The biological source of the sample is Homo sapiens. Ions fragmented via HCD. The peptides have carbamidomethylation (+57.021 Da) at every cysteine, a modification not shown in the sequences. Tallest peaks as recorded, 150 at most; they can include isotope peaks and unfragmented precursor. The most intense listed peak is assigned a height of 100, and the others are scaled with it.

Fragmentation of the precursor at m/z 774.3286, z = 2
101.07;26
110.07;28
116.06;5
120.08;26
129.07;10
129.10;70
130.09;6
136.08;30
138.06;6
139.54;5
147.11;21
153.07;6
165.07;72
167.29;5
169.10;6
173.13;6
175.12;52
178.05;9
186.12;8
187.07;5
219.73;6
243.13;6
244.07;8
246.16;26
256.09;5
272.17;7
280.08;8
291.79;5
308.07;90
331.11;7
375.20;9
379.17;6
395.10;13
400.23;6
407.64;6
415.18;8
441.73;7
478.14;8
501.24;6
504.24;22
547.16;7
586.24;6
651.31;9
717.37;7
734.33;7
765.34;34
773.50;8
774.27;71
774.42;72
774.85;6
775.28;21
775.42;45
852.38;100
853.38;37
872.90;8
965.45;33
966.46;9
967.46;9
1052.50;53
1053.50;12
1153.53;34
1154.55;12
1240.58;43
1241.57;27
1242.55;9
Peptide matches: {"M[Oxidation]CSTSISNFEEAR": "99%"}
Modified residues: oxidation on M1; Formula: C61H98N18O25S2; Monoisotopic mass: 1546.6392 Da; Share of listed intensity explained: 48%; Backbone bonds with an ion: 11 of 12; Source protein: Protein GUCD1 (GUCD1, Q96NT3); Position in protein: 212-224; Taxon: Homo sapiens; Order taken from the database: M1-C2
Ion assignments: 120.08 imm(F), 175.12 y1, 244.07 b2-CH4SO, 246.16 y2, 280.08 a2, 308.07 b2, 331.11 b3-CH4SO, 375.20 y3, 395.10 b3, 478.14 b4-H2O, 504.24 y4, 651.31 y5, 765.34 y6, 852.38 y7, 853.38 y7 isotope, 965.45 y8, 966.46 y8 isotope, 967.46 y8 2nd isotope, 1052.50 y9, 1053.50 y9 isotope, 1153.53 y10, 1240.58 y11